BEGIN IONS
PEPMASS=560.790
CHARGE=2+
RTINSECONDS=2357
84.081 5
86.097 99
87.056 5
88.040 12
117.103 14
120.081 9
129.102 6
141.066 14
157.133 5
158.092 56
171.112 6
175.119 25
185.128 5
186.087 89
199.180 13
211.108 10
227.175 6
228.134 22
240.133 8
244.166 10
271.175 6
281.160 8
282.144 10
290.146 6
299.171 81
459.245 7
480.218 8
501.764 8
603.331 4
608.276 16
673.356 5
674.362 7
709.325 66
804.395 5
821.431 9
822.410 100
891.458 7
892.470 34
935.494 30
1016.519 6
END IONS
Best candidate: NAILTQW(+3.99)DR
How sure: probable
Runners-up: none close
Elemental formula: C48H77N15O16
Share of listed intensity explained: 78%
Cleavages seen: 7 of 8
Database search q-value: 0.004
Neutral mass: 1119.565 Da
Stretches of unproven order: N1-A2
Peak identities: 86.097 is immonium L/I, 87.056 is a1+, 88.040 is immonium D, 157.133 is AI-CO internal, 158.092 is a2+, 175.119 is y1+, 185.128 is AI internal, 186.087 is b2+, 199.180 is IL-CO internal, 227.175 is IL internal, 271.175 is a3+, 281.160 is b3-H2O+, 282.144 is b3-NH3+, 290.146 is y2+, 299.171 is b3+, 459.245 is y7-H2O++, 480.218 is y3+, 608.276 is y4+, 709.325 is y5+, 804.395 is y6-H2O+, 822.410 is y6+, 935.494 is y7+

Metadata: Sample species: Bos taurus. Conditions of this sample: strain: German Holstein; material: kidney cortex and medulla; medium: total mixed ration, 15% crude protein. Digestion: trypsin. The data come from Q Exactive HF.